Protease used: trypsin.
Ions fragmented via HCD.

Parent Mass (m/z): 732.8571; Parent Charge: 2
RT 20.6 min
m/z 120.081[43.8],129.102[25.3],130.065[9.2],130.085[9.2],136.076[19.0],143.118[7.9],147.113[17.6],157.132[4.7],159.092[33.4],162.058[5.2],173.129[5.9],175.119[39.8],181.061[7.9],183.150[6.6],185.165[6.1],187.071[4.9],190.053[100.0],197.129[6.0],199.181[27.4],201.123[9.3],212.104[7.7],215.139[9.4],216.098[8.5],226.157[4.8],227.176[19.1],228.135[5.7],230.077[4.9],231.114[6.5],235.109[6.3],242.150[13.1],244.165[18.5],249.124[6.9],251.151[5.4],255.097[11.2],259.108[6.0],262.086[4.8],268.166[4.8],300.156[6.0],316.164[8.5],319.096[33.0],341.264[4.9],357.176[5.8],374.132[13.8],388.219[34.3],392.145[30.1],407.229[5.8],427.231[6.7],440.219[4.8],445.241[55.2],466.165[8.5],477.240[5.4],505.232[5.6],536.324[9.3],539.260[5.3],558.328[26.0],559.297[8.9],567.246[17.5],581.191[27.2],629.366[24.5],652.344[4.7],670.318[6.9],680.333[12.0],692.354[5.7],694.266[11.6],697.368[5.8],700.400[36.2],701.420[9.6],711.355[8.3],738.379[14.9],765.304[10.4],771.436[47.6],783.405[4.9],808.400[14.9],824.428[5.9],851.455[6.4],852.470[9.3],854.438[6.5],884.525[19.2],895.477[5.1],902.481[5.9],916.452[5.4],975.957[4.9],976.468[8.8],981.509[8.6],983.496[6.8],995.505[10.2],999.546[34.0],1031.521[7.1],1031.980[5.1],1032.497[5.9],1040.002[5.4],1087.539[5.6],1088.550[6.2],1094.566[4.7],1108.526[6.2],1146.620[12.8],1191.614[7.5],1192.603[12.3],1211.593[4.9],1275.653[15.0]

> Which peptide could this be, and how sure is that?
(+42.01)-M(+15.99)EFDLAAALGPGSK [0.99]

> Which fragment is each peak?
imm(F) = 120.081, y1-H2O = 129.102, y1-NH3 = 130.085, y1 = 147.113, a1 = 162.058, b1 = 190.053, GPG internal = 212.104, ALG internal = 242.150, b2-CH4SO = 255.097, LGP internal = 268.166, DLA internal = 300.156, b2 = 319.096, EFD-H2O internal = 374.132, y4 = 388.219, EFD internal = 392.145, y5-H2O = 427.231, y5 = 445.241, b3 = 466.165, EFDL internal = 505.232, y6 = 558.328, b4 = 581.191, y7 = 629.366, y8 = 700.400, y9 = 771.436, y10 = 884.525, y11 = 999.546, y12 = 1146.620, y13 = 1275.653

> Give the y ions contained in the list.
y1, y4, y5, y6, y7, y8, y9, y10, y11, y12 and y13.

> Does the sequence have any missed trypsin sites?
It has none.